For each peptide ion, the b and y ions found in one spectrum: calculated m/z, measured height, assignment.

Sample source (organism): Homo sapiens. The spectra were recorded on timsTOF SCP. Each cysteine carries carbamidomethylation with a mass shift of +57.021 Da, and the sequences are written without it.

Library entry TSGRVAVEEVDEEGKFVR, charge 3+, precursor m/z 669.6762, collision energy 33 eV
[402.210, 64] <b4+>,
[421.256, 64] <y3+>,
[432.732, 98] <y7++>,
[465.238, 82] <b9++>,
[490.246, 75] <y8++>,
[549.351, 28] <y4+>,
[572.286, 100] <b11++>,
[572.315, 77] <b6+>,
[604.301, 69] <y10++>,
[606.372, 45] <y5+>,
[636.807, 34] <b12++>,
[668.823, 53] <y11++>,
[671.383, 80] <b7+>,
[718.357, 86] <y12++>,
[735.415, 51] <y6+>,
[800.426, 30] <b8+>,
[864.457, 54] <y7+>,
[929.469, 17] <b9+>,
[979.484, 49] <y8+>,
[1028.537, 48] <b10+>

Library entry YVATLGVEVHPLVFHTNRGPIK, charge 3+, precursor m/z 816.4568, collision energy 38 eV
[263.139, 58] <b2+>,
[334.176, 58] <b3+>,
[435.224, 100] <b4+>,
[461.764, 46] <y8++>,
[535.299, 55] <y9++>,
[583.814, 64] <b11++>,
[689.890, 33] <b13++>,
[689.901, 92] <y12++>,
[704.398, 61] <b7+>,
[758.431, 48] <y13++>,
[807.965, 76] <y14++>,
[872.486, 54] <y15++>,
[922.021, 71] <y16++>,
[932.509, 24] <b9+>,
[950.531, 55] <y17++>,
[1007.073, 42] <y18++>,
[1093.116, 51] <y20++>,
[1094.587, 42] <b20++>

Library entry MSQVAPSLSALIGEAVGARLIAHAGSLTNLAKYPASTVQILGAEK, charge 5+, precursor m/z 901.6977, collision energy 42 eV
[347.138, 89] <b3+>,
[446.207, 94] <b4+>,
[517.244, 48] <b5+>,
[788.441, 100] <y15++>,
[814.413, 72] <b8+>